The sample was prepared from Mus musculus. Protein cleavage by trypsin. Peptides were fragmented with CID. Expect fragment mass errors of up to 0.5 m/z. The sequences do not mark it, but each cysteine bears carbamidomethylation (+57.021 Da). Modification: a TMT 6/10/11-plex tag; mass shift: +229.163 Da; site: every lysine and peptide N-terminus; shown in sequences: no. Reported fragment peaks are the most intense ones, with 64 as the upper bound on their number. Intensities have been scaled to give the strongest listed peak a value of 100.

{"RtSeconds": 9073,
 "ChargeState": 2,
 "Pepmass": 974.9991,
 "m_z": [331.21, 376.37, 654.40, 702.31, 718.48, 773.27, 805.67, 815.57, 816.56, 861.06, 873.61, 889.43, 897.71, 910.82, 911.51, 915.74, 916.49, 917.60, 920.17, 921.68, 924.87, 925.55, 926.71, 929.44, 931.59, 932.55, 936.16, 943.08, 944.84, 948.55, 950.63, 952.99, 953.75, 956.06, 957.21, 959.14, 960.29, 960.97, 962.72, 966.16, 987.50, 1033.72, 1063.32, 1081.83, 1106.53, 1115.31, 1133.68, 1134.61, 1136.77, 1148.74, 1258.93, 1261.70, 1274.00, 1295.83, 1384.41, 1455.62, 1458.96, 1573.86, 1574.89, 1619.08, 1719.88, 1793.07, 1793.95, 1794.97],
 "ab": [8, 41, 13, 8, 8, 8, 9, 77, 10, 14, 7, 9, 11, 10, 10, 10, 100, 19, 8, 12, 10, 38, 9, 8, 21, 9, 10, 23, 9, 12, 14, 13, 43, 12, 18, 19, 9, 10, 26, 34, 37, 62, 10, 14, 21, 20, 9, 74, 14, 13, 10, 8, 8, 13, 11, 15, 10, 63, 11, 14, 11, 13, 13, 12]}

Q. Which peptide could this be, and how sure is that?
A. TYCFDAFPNIDK (prob. 0.99)

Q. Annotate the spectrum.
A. y1 = 376.37, y4 = 718.48, y5 = 815.57, y6 = 962.72, y7 = 1033.72, y8 = 1148.74, y9 = 1295.83, b1 = 331.21, b3 = 654.40, b5 = 916.49, b6 = 987.50, b7 = 1134.61, b11 = 1573.86, p-H2O++ = 966.16, y5 13C = 816.56, b5 13C = 917.60, b11 13C = 1574.89

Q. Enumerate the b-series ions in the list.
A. b1, b3, b5, b6, b7 and b11.

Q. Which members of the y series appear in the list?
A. y1, y4, y5, y6, y7, y8 and y9.